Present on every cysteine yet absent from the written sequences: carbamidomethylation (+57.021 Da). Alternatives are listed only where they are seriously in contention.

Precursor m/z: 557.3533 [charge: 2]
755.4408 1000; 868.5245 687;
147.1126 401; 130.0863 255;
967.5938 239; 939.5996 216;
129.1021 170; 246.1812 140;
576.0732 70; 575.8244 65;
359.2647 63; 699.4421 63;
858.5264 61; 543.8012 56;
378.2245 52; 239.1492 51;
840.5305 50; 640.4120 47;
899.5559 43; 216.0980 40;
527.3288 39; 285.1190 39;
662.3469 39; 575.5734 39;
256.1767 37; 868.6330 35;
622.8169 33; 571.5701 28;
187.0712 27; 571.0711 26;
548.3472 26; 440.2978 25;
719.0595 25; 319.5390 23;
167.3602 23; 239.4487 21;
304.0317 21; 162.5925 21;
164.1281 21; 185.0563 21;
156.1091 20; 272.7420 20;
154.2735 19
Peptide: VRAISLDLVK
Confidence: near certain
Theoretical neutral mass: 1112.6917 Da
Precursor mass error: +0.3 ppm
Neutral mass: 1112.692 Da
Order not fixed by the main ion series: V1-R2, A3-I4
Marked peaks: 147.1126 = y1; 246.1812 = y2; 359.2647 = y3; 858.5264 = y8; 256.1767 = b2; 440.2978 = b4; 527.3288 = b5; 640.4120 = b6; 755.4408 = b7; 378.2245 = b7 2+; 868.5245 = b8; 967.5938 = b9; 129.1021 = y1-H2O; 130.0863 = y1-NH3; 239.1492 = b2-NH3; 840.5305 = a8; 939.5996 = a9; 548.3472 = precursor-H2O 2+

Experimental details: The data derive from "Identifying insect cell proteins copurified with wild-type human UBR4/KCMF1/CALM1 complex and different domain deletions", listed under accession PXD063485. The sample derives from Trichoplusia ni. The sample: strain: High Five cells; material: purified recombinant human UBR4/KCMF1/CALM1 complex with copurified insect proteins; extract: HisTrap affinity and size-exclusion purification. Proteins were digested with trypsin. Fragmentation by HCD; spectra measured on Orbitrap Exploris 480.